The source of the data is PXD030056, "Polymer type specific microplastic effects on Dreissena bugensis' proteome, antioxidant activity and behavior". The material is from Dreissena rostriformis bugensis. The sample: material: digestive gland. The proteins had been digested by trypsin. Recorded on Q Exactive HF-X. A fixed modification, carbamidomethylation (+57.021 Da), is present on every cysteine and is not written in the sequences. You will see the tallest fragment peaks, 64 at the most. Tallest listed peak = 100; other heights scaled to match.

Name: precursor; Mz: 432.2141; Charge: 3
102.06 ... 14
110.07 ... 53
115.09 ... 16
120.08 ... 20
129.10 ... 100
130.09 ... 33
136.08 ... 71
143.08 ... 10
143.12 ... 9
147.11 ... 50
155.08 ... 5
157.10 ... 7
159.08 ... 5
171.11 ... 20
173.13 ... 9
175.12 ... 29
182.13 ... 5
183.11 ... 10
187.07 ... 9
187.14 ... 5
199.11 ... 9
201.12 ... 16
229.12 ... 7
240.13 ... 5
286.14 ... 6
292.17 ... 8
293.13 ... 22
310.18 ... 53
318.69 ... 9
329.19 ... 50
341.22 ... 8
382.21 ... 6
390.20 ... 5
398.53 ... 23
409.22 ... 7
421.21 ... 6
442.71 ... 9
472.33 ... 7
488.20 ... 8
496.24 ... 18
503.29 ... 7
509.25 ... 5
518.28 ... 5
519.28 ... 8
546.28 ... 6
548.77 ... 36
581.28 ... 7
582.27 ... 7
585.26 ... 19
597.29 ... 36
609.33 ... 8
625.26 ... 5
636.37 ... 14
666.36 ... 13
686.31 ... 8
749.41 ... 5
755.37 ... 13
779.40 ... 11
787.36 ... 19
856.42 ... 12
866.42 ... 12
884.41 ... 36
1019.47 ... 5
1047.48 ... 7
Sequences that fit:
- TPTRDDLGEYK (confident)
Modified residues: none | Theoretical neutral mass: 1293.6201 Da | Error: +0.3 ppm | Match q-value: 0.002 | Protein: Ig-like domain-containing protein (DPMN_056128, A0A9D4CT25) | Position in protein: 115-125 | Specificity: one end was not made by the enzyme
Ions assigned:
mz,ion
147.11,y1
310.18,y2
496.24,y4
609.33,y5
548.77,y9²⁺
597.29,y10²⁺
398.53,y10³⁺
199.11,b2
686.31,b6
856.42,b8
129.10,y1-H2O
130.09,y1-NH3
292.17,y2-H2O
421.21,y3-H2O
171.11,a2
286.14,int(DLG)
585.26,int(PTRDD)
102.06,immonium E
136.08,immonium Y